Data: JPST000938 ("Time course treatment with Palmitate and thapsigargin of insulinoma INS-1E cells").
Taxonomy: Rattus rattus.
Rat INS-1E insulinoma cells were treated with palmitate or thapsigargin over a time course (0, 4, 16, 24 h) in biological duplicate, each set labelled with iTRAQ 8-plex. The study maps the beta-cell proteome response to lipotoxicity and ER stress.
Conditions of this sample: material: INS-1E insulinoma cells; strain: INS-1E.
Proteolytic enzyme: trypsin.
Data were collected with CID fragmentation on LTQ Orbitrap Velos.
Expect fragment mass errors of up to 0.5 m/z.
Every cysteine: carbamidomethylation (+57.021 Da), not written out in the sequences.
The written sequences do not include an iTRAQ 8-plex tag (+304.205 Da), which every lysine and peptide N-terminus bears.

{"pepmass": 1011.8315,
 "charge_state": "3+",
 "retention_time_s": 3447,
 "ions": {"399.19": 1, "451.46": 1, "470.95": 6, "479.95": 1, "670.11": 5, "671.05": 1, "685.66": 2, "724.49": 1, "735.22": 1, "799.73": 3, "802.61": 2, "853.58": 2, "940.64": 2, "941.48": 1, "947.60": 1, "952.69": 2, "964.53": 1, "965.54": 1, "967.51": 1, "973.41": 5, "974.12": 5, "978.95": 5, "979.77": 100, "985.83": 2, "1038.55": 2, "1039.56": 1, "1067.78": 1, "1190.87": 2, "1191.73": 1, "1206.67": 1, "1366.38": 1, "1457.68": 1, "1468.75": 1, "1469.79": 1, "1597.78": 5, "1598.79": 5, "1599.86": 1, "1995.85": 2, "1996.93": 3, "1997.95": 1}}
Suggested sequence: LIRDFQEYVEPGEDFPAS[+79.9663]PQRR
Estimated probability: 75%
Other candidates: anything else, probability 25%
Labelled peaks:
| m/z | ion |
|---|---|
| 470.95 | y8-H3PO4²⁺ |
| 799.73 | b10²⁺ |
| 978.95 | y16²⁺ |
| 1038.55 | y8 |
| 1039.56 | y8 13C |
| 1597.78 | b10 |
| 1598.79 | b10 13C |
| 1995.85 | b14 |
| 1996.93 | b14 13C |